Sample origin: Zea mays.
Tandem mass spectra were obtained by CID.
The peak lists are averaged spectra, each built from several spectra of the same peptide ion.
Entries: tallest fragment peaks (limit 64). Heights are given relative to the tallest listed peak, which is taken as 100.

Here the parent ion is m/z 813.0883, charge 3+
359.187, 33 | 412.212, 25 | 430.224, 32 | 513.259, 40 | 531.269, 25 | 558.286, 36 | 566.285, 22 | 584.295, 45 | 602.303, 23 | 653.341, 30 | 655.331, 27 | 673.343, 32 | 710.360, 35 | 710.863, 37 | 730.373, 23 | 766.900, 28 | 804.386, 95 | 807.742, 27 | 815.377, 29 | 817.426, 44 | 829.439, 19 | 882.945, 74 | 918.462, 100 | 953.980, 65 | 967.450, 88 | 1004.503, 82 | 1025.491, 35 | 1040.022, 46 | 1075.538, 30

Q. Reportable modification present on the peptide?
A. No, there is none to report.

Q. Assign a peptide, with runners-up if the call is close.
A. STVAATAAMTINPELHVEALQNR
Assignment confidence: confident, 99%
Other candidates: none found

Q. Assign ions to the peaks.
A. b4 = 359.187, b5-H2O = 412.212, b5 = 430.224, b6-H2O = 513.259, b6 = 531.269, b7-H2O = 584.295, b7 = 602.303, y11++ = 653.341, b8-H2O = 655.331, b8 = 673.343, y12++ = 710.360, y12++ iso1 = 710.863, y6 = 730.373, y13++ = 766.900, b9 = 804.386, y14++ = 817.426, y7 = 829.439, y15++ = 882.945, y16++ = 918.462, y17++ = 953.980, y18++ = 1004.503, y19++ = 1040.022, y20++ = 1075.538

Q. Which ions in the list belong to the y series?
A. y6, y7, y11, y12, y13, y14, y15, y16, y17, y18, y19 and y20.

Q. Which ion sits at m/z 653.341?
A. The peak at m/z 653.341 comes from y11++, that is, the last 11 residues (PELHVEALQNR), charge 2+.

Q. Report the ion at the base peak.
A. The ion y16++ gives the peak at m/z 918.462; it corresponds to the last 16 residues (AMTINPELHVEALQNR), charge 2+.

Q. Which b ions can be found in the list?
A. b4, b5, b6, b7, b8 and b9.